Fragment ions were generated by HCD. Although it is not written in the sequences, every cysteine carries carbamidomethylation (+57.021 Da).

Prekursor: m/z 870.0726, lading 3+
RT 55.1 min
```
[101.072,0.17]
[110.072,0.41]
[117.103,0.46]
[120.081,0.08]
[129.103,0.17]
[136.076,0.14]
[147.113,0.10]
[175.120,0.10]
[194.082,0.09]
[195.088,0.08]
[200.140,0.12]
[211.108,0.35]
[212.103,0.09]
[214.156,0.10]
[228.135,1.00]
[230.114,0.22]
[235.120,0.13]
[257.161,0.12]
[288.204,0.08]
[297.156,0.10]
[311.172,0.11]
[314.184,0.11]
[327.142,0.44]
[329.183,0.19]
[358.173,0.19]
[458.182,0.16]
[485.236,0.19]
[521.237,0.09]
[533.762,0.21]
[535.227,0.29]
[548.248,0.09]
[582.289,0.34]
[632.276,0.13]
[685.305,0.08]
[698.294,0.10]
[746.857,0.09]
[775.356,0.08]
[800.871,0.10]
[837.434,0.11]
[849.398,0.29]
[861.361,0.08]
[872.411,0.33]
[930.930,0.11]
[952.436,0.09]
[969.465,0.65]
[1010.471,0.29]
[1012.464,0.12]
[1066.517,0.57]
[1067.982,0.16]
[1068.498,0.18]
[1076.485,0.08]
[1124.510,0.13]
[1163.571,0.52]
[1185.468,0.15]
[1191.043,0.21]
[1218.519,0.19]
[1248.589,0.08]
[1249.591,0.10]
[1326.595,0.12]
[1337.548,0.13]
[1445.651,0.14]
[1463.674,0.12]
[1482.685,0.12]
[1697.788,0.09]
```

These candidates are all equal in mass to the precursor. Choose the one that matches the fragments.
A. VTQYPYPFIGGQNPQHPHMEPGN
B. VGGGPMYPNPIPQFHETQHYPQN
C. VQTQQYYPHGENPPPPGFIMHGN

Best fit: C
Matched fragment ions of the b and y series: 3 for A, 2 for B and 21 for C.

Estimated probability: 99%
Fragment assignments: b2 (228.135) | y9 (969.465) | y10 (1066.517) | y11 (1163.571) | y3 (327.142) | H immonium (110.072) | b2-17 (211.108) | y11^2+ (582.289) | y8 (872.411) | b18-18^2+ (1010.471) | y16^2+ (849.398) | int PHGEN (535.227) | int QT (230.114) | y21^2+ (1191.043) | y10^2+ (533.762) | int QTQ (358.173) | y9^2+ (485.236) | b3 (329.183) | Q immonium (101.072) | y19-17^2+ (1067.982) | y4 (458.182) | Y immonium (136.076) | b12 (1445.651) | int PH (235.120) | int PHGENP (632.276) | y18^2+ (1012.464) | y14 (1463.674) | a2 (200.140) | y17^2+ (930.930) | b3-18 (311.172) | y15^2+ (800.871) | y9-17 (952.436) | int TQQY (521.237) | y16 (1697.788) | int NP (212.103) | F immonium (120.081) | int HG (195.088) | y7 (775.356) | y19^2+ (1076.485)